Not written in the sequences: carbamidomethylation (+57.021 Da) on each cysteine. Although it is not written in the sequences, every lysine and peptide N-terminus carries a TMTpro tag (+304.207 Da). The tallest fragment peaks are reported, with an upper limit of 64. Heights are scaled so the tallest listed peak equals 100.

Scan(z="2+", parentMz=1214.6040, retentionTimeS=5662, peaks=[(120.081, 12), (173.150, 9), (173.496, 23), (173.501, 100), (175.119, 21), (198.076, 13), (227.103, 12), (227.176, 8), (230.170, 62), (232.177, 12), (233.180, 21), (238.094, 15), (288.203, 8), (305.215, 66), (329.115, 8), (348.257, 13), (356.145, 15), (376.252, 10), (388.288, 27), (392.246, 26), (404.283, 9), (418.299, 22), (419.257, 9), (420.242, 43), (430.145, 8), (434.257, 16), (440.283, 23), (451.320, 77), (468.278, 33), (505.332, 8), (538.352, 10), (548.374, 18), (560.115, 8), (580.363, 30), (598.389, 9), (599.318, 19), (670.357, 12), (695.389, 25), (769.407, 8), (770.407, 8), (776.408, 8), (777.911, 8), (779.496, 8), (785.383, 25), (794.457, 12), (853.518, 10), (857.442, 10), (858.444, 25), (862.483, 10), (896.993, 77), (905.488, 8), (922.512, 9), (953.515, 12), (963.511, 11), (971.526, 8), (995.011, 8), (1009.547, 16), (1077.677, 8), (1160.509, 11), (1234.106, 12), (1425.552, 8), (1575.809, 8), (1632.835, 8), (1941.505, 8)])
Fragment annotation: 451.320: y1; 305.215: cleaved tag; 468.278: b1; 580.363: y2; 785.383: b4; 695.389: y3; 440.283: a1; 599.318: b2; 1009.547: y6; 794.457: y4; 120.081: imm F; 670.357: b3; 922.512: y5; 905.488: y5-NH3
Best hit: YMADMNELFSQVDEK [very high]
Modifications: only the fixed ones | Molecular formula: C94[13C]14H168N20[15N]4O34S2 | Monoisotopic mass: 2427.1947 Da | Explained intensity: 30% | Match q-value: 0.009 | Protein match: E3 ubiquitin-protein ligase CHIP (Stub1, A6HD62) | Order taken from the database: M5-F9

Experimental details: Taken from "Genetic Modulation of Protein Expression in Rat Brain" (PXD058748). In terms of species, the sample is from Rattus norvegicus. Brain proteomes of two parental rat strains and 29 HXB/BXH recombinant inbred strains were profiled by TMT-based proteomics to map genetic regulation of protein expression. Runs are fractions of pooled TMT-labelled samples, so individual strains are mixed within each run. Sample conditions: material: whole brain. Cleaved with trypsin. Instrument and fragmentation method: Orbitrap Fusion, HCD.